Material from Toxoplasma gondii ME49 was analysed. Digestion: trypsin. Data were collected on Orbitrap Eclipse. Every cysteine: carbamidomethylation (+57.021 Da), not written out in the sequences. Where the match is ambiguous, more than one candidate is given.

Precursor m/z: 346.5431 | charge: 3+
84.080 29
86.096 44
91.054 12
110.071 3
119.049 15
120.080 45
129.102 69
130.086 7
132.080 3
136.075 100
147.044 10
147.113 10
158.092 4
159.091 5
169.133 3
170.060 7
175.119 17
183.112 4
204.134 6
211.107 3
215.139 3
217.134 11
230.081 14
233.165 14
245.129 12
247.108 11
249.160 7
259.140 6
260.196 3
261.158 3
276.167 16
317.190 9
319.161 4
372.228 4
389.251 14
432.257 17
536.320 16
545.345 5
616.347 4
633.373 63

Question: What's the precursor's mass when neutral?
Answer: 1036.607 Da, obtained as 3 × (m/z − 1.00728).

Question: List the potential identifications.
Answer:
  YIKPFITR: very strong, 99%

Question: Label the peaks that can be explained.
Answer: 175.12 y1, 276.17 y2, 389.25 y3, 536.32 y4, 633.37 y5, 317.19 y5++, 432.26 b7++, 158.09 y1-NH3, 372.23 y3-NH3, 616.35 y5-NH3, 249.16 a2, 215.14 int IT, 217.13 int PF-CO, 233.17 int FI-CO, 245.13 int PF, 261.16 int FI, 84.08 Imm-K-NH3, 86.10 Imm-L/I, 120.08 Imm-F, 136.08 Imm-Y